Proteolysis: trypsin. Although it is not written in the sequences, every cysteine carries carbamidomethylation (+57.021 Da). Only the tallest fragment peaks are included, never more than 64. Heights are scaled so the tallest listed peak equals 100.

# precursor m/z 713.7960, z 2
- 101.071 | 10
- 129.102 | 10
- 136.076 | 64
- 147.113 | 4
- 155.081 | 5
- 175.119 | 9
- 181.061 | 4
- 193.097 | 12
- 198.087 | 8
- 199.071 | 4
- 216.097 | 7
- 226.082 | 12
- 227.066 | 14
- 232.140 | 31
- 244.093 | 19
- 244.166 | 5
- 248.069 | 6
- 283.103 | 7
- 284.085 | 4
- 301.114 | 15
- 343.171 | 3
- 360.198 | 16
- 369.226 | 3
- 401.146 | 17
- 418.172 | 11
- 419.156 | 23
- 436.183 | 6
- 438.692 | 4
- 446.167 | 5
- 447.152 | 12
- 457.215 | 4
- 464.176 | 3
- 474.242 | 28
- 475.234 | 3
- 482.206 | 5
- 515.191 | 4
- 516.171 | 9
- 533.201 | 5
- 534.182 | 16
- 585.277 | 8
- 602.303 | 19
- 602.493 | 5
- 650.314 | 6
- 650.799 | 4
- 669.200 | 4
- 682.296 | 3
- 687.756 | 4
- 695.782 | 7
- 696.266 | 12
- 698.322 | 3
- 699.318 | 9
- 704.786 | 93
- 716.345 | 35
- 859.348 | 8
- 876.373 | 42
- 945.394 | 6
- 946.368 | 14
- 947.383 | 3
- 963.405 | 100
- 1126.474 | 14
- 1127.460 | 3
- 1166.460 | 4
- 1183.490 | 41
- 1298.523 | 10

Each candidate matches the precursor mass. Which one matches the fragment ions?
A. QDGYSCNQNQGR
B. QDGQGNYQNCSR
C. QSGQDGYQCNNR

Best fit: A

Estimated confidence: probable
Fragment ions:
175.12,y1
232.14,y2
360.20,y3
474.24,y4
602.30,y5
716.35,y6
876.37,y7
438.69,y7 2+
963.41,y8
482.21,y8 2+
1126.47,y9
1183.49,y10
1298.52,y11
244.09,b2
301.11,b3
464.18,b4
343.17,y3-NH3
457.22,y4-NH3
585.28,y5-NH3
699.32,y6-NH3
859.35,y7-NH3
945.39,y8-H2O
1166.46,y10-NH3
226.08,b2-H2O
227.07,b2-NH3
283.10,b3-H2O
284.09,b3-NH3
446.17,b4-H2O
447.15,b4-NH3
533.20,b5-H2O
534.18,b5-NH3
101.07,a1
216.10,a2
436.18,a4
704.79,prec-H2O 2+
248.07,internal SC
136.08,imm. Y